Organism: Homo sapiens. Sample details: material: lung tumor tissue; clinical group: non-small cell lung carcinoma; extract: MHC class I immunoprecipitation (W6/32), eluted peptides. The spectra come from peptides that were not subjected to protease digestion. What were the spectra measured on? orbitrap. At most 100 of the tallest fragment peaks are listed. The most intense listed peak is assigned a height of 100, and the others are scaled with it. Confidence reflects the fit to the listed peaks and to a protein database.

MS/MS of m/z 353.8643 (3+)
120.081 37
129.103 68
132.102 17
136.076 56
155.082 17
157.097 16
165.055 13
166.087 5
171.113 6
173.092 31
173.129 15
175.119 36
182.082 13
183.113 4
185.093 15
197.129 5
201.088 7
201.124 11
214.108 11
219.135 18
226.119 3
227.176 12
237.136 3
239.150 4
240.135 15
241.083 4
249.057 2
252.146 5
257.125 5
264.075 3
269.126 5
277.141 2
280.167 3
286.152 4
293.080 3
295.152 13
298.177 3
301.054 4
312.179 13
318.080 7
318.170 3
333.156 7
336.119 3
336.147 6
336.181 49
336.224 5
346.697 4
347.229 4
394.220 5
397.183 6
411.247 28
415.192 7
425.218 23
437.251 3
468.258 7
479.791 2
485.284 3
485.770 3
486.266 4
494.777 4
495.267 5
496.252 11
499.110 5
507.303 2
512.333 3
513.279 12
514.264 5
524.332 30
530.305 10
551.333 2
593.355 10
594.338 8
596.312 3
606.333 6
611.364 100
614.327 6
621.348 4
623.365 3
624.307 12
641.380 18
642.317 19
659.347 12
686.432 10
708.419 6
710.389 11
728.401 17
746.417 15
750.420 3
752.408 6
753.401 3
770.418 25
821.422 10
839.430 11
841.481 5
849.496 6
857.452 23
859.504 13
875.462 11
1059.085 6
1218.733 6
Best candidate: AEERVQKSL, fairly confident, 90%
Modified residues: none
Calculated monoisotopic mass: 1058.5720 Da
Mass error: -0.9 ppm
Matched intensity: 10%
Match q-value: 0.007
Source protein: Plectin (PLEC, Q15149)
Location: 2123-2131
Protein's organism: Homo sapiens
Stretches of unproven order: E3-Q6
Fragment ions: y1 = 132.102; a2 = 173.092; b2 = 201.088; y2-H2O = 201.124; y2 = 219.135; y3 = 347.229; y8-H2O++ = 485.770; y8-NH3++ = 486.266; y8++ = 494.777; y7 = 859.504